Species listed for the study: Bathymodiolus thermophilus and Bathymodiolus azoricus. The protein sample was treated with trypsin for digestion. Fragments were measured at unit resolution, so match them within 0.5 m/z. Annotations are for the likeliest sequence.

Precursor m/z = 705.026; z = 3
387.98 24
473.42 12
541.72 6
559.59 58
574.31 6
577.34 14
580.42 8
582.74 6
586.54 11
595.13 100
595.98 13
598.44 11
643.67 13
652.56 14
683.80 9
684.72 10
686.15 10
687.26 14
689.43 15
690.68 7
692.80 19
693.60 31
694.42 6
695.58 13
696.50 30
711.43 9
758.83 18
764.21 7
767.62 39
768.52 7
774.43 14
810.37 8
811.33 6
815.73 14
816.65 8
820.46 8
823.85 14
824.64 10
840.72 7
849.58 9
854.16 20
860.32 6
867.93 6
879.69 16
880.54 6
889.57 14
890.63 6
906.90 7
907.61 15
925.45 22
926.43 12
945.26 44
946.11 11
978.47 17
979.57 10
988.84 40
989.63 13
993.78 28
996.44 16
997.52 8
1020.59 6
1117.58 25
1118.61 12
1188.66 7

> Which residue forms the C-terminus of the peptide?
Arginine, R.

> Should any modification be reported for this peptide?
Negative.

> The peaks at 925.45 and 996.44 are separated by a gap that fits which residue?
Subtraction gives 70.99, which matches the residue mass of alanine (A) (71.04).

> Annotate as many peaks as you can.
y4 473.42, y5 586.54, y7 774.43, y7^2+ 387.98, y8 889.57, y9 1020.59, y10 1117.58, y10^2+ 559.59, y11 1188.66, y11^2+ 595.13, y12^2+ 652.56, y14^2+ 758.83, y16^2+ 879.69, y17^2+ 945.26, y18^2+ 988.84, b5 598.44, b6 711.43, b7 810.37, b8 925.45, b9 996.44, b14^2+ 764.21, b16^2+ 849.58, b9-H2O 978.47, y8 isotope 890.63, b8 isotope 926.43, b9-H2O isotope 979.57, b9 isotope 997.52, y10 isotope 1118.61

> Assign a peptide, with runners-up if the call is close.
  HSMELLVDAPMDMGLGIKR 99%

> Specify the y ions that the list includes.
y4, y5, y7, y8, y9, y10, y11, y12, y14, y16, y17 and y18.